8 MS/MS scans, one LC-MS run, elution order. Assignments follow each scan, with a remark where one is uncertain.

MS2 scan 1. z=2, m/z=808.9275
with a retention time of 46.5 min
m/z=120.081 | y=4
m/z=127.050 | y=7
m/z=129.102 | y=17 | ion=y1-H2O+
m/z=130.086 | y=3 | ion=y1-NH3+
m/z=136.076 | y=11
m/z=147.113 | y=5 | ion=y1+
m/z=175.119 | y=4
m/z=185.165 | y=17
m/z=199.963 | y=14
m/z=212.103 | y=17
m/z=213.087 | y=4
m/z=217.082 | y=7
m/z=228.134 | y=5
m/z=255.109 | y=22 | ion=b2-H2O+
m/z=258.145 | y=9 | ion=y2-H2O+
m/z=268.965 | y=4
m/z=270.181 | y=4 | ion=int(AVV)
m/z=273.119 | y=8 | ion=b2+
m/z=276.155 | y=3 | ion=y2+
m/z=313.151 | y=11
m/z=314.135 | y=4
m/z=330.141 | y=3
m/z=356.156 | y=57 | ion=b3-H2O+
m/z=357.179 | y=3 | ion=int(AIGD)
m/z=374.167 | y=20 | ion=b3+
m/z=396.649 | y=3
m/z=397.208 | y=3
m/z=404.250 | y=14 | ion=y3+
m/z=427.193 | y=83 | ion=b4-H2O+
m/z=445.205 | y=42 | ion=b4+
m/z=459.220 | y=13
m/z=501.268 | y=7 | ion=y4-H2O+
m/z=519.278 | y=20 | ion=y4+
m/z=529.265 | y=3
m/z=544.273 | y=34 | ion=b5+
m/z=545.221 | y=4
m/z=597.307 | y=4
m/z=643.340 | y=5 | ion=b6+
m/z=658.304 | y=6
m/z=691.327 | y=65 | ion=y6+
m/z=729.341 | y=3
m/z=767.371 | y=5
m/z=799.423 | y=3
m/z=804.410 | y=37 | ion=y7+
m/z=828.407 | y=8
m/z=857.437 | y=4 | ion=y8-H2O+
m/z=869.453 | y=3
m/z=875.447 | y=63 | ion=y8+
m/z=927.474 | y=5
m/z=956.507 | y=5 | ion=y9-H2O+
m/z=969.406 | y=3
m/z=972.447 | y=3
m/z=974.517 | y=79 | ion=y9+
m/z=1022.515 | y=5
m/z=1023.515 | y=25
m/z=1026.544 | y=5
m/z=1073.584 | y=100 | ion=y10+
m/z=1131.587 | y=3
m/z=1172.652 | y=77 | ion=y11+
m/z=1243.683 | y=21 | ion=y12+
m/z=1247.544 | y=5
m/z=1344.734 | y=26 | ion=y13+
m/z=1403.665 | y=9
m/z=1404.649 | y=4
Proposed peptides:
1) [Carbamyl]-TQTAVVVAIGDDKEK, 90%
Mods: carbamylation on the N-terminus
Calculated monoisotopic mass: 1615.8417 Da
Bond coverage: 12 of 14
Stretches of unproven order: T1-Q2, G10-D11

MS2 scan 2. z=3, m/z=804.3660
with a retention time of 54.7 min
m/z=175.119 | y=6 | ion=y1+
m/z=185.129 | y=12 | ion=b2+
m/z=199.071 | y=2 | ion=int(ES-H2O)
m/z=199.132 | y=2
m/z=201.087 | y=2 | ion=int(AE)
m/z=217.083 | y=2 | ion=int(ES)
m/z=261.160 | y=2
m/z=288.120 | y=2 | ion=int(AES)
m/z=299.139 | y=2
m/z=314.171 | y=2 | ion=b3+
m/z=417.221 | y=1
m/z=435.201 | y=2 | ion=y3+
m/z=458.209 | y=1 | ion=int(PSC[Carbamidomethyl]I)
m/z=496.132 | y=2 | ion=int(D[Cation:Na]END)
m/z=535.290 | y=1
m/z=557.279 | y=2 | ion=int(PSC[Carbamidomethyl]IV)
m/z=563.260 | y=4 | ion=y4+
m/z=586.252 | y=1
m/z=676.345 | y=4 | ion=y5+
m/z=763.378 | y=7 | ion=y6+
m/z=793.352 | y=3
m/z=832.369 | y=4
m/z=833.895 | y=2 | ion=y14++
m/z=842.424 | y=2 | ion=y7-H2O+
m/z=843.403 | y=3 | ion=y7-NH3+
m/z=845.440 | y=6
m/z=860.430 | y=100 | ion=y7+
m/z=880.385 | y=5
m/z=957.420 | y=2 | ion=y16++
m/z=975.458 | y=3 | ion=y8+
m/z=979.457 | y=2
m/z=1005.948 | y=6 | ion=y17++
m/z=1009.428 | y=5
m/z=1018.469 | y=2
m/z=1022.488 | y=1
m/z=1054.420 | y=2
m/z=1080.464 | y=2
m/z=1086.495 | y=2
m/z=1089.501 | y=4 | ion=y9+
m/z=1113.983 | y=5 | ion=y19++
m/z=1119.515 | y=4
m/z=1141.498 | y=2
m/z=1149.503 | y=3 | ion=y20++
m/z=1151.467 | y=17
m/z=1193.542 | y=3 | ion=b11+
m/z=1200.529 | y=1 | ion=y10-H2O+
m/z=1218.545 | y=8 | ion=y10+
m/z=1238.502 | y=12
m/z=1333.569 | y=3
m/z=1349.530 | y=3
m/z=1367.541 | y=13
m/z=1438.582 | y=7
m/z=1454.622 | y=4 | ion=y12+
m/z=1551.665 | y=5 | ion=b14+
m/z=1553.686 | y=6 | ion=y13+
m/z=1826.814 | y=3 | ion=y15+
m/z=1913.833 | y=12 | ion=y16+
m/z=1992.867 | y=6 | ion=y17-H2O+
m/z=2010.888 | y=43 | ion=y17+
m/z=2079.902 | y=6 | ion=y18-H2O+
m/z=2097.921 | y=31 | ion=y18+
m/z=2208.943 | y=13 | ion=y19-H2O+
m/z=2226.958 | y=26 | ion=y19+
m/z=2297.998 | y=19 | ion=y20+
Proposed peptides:
1) LAESPSC[Carbamidomethyl]IVVDENDPSLQMER with a sodium ion in place of a proton (+21.982 Da); the site is not settled, 90%
From protein: Chaperone protein HtpG (htpG, A0AAE6M825)
Location: 545-565

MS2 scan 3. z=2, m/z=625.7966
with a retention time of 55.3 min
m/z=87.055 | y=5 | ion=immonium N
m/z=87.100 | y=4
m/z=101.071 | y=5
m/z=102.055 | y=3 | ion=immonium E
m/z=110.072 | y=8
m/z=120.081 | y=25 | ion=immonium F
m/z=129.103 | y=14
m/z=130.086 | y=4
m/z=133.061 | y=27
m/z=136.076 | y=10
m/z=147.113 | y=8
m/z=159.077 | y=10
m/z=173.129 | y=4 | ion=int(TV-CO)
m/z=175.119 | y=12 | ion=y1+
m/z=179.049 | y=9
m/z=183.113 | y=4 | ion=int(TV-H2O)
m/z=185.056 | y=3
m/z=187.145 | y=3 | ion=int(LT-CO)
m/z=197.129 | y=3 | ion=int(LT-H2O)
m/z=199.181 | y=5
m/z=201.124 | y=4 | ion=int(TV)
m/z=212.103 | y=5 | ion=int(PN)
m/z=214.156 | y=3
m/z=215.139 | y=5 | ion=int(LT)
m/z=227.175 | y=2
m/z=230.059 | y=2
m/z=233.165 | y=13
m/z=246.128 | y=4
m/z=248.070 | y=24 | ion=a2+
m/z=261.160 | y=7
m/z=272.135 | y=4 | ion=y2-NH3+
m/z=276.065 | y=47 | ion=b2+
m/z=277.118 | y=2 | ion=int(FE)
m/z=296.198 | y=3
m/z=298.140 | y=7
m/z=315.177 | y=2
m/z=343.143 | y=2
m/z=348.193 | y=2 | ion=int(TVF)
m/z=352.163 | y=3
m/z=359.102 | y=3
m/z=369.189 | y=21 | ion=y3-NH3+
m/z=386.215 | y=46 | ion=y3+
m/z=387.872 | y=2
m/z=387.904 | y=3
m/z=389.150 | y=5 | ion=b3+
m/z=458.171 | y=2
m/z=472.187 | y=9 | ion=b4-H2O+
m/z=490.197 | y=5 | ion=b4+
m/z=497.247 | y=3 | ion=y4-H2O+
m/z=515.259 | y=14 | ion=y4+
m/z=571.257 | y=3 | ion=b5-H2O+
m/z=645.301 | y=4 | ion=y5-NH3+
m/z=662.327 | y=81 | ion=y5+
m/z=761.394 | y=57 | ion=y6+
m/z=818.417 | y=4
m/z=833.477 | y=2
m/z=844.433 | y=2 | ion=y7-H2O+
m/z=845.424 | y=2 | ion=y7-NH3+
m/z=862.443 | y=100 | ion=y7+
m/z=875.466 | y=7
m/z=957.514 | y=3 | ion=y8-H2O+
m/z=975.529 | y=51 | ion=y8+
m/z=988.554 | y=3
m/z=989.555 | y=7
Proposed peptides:
1) N[Deamidated]C[Carbamidomethyl]LTVFEPNR, 99%
Mods: deamidation on N1 and carbamidomethylation on C2
Calculated monoisotopic mass: 1249.5761 Da
Bond coverage: 7 of 9
Stretches of unproven order: N1-C2, P8-N9

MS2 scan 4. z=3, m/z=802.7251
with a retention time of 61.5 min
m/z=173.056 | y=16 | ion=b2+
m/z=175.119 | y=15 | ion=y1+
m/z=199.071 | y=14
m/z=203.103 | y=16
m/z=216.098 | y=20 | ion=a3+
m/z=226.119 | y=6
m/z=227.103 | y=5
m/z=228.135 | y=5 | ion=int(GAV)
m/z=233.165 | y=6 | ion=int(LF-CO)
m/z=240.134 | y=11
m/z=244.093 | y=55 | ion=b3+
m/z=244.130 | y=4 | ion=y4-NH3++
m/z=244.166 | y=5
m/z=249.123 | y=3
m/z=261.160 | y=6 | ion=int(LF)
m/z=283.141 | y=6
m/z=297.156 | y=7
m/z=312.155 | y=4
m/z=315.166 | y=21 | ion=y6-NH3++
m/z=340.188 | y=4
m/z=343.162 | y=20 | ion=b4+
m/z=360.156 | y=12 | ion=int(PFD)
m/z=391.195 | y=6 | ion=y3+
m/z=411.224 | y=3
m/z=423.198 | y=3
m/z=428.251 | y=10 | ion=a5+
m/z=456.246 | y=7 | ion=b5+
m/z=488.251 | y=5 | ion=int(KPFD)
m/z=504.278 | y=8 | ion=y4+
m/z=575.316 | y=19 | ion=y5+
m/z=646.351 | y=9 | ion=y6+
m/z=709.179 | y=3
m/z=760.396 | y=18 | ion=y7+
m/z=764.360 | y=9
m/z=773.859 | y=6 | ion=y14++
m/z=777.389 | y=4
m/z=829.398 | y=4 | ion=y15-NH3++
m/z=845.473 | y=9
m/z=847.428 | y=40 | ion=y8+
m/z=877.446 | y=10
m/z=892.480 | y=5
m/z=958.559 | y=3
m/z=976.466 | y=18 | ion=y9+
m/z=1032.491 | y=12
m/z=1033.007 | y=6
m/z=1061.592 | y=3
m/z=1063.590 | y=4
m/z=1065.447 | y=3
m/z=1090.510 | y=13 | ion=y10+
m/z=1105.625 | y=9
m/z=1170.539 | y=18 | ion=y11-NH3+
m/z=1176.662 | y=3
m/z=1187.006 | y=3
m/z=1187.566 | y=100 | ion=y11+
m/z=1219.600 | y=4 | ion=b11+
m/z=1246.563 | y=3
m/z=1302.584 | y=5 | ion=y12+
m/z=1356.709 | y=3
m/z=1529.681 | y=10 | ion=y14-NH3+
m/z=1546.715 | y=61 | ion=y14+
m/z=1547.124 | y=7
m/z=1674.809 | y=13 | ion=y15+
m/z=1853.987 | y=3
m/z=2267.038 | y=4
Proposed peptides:
1) N[Deamidated]GAVLFEKPFDPNESNAALTDR, 95%
Mods: deamidation on N1
Calculated monoisotopic mass: 2405.1499 Da
Bond coverage: 17 of 21
From protein: UPF0597 protein FUT82_11560 (FUT82_11560, A0A0B7GYP6)
Location: 155-176
Stretches of unproven order: N1-G2, F6-E7, P9-F10, T20-D21

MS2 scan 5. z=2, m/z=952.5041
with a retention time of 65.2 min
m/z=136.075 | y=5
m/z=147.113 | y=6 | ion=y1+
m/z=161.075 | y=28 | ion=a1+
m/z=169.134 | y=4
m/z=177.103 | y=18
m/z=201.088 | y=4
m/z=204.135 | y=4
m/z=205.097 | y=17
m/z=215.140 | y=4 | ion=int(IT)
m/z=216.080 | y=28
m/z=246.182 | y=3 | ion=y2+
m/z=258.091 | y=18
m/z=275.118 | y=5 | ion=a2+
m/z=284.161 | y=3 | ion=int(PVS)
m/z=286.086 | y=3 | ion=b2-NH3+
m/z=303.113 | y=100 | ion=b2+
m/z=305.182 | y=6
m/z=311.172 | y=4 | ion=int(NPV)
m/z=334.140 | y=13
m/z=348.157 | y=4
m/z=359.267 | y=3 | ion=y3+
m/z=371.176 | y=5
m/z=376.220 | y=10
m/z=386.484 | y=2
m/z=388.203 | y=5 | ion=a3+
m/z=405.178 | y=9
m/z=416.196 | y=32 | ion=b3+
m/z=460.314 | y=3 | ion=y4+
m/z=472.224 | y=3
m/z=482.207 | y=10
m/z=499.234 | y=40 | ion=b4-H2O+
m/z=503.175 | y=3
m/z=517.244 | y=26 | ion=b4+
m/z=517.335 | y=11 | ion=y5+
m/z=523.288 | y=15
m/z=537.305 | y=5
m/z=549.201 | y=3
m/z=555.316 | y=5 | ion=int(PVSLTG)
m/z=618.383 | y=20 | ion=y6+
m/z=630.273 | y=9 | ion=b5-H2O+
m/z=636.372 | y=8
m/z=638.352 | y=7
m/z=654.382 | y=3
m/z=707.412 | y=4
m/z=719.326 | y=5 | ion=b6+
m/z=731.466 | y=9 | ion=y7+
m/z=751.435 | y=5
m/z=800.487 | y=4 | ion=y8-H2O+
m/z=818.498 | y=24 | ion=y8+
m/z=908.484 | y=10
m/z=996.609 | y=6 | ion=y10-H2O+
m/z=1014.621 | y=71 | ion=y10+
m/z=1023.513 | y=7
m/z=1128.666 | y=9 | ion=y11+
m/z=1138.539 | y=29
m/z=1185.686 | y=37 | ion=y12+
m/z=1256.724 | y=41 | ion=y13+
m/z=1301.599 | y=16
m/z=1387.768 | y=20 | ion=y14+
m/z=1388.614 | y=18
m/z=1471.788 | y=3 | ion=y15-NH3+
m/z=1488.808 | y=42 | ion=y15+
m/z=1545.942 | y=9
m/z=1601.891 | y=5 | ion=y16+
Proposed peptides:
1) [Carbamidomethyl]-MNITMAGNPVSLTGTLVK, 70%

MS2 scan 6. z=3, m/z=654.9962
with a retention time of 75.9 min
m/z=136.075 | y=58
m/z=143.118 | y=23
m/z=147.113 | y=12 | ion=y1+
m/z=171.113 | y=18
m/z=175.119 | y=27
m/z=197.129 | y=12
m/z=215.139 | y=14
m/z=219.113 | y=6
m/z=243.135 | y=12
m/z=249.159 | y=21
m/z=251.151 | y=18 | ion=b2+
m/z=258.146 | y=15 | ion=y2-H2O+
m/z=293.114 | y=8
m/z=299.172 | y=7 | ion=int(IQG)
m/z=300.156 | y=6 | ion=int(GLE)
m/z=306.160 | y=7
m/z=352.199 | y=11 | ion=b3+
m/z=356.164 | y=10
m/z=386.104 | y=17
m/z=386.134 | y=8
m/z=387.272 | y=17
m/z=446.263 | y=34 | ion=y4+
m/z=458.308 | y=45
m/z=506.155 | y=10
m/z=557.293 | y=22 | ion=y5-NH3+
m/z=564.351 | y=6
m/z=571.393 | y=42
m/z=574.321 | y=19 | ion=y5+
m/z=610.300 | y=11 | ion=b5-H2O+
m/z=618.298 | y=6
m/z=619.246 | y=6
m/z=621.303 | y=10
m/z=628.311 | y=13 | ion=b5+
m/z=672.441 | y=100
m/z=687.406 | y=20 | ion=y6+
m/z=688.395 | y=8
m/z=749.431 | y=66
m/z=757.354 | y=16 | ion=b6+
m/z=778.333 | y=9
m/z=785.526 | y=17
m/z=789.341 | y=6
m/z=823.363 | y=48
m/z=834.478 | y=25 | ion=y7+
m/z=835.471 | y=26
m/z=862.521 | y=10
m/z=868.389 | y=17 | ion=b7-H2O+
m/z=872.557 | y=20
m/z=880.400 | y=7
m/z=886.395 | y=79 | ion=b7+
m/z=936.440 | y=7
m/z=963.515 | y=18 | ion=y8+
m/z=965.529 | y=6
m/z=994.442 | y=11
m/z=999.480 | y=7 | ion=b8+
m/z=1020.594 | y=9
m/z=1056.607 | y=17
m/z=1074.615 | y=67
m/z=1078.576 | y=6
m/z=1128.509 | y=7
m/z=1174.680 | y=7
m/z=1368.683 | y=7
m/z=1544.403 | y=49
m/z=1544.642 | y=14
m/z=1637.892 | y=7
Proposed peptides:
1) LHTFEEEIEFIQGLEK with an M+1 precursor, 90%
Mods: none
Calculated monoisotopic mass: 1960.9782 Da
Bond coverage: 11 of 15
Stretches of unproven order: L1-H2, F4-E5, G13-E15

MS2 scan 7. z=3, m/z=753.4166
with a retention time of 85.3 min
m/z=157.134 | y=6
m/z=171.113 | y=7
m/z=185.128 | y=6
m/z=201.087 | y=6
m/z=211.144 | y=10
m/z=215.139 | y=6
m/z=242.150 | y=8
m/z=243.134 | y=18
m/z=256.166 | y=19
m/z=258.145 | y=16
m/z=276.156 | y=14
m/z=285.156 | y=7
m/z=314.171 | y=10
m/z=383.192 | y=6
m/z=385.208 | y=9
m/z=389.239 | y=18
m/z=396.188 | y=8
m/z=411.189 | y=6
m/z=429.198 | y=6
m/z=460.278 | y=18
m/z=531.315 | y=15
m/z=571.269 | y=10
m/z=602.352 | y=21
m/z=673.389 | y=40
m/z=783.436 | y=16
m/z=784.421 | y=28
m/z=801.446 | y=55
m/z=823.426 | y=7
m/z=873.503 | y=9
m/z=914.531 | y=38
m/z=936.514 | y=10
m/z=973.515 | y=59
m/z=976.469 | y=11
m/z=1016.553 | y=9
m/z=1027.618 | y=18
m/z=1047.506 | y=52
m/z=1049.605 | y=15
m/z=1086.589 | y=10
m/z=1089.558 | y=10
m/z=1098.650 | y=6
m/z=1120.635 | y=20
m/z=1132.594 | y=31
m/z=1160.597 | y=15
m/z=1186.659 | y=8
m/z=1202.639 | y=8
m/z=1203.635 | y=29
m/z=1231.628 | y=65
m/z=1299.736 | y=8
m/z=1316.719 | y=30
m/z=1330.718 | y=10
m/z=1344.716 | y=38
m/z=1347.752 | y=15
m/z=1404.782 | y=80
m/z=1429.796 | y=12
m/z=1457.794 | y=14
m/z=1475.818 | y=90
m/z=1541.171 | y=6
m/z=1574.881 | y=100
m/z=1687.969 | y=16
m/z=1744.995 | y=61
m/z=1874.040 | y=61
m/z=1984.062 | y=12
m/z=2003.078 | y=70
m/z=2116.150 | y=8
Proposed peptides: unassigned

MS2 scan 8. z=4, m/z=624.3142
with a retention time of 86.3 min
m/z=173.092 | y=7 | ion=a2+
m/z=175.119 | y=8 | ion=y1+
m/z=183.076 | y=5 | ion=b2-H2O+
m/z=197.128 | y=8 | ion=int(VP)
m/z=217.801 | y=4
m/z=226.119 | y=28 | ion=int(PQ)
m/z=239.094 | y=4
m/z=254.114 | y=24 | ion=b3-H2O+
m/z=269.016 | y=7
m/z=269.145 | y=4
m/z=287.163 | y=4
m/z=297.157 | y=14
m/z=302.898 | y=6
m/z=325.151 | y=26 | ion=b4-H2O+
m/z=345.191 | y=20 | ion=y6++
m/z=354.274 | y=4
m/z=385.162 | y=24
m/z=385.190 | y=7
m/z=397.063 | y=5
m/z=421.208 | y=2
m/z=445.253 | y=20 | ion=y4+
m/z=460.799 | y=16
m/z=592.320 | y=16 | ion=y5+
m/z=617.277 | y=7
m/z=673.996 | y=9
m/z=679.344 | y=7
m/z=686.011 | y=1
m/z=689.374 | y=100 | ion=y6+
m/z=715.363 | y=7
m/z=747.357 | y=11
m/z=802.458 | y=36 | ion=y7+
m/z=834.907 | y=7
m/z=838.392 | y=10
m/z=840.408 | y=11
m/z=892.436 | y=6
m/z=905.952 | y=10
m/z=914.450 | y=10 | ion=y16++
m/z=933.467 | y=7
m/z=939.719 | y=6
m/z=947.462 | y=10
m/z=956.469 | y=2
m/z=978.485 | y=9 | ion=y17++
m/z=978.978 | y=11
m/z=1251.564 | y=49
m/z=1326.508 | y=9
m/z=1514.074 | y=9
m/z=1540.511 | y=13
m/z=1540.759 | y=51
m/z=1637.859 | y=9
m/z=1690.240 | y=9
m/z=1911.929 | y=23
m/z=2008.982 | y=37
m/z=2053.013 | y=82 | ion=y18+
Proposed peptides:
1) EAAAVPQVETIVLSMDLPFAQAR with a calcium ion in place of two protons (+37.947 Da) (unlocalised), 40%

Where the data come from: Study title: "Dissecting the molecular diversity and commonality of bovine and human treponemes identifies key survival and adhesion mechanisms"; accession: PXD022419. Experimental condition: organism: Treponema phagedenis; material: cell pellet. Digestion: trypsin. These spectra were measured on Q Exactive.